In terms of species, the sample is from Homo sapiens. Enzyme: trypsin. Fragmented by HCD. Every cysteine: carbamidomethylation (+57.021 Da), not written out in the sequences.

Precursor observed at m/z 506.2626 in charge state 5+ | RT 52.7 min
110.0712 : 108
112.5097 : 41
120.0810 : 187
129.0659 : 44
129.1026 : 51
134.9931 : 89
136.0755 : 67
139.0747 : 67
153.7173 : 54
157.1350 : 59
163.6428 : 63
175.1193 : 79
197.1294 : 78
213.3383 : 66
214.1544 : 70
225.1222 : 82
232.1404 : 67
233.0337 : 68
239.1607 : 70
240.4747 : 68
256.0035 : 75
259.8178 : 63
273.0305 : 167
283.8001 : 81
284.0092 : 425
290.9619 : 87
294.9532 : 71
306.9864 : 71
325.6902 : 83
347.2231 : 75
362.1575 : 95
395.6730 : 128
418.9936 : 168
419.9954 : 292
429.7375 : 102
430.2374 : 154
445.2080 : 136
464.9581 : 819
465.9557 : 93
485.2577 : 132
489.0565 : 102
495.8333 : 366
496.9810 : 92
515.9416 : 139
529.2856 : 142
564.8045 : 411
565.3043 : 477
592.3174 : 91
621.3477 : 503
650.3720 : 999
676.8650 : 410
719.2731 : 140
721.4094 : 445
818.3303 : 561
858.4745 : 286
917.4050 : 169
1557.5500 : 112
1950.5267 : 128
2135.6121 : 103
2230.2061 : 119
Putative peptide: VGDHMMFVQLQLAAQHAPLQHR, very likely, 90%
Modifications: none
Elemental formula: C111H175N35O29S2
Theoretical neutral mass: 2526.2736 Da
Fragment matches:
650.3720 y5
818.3303 b7
621.3477 y11^2
565.3043 y10^2 M+1
721.4094 y6
564.8045 y10^2
676.8650 y12-17^2
858.4745 y7
120.0810 imm F
917.4050 b8
529.2856 y9^2
485.2577 y8-17^2
110.0712 imm H
429.7375 y7^2
325.6902 y5^2
175.1193 y1
129.1026 a2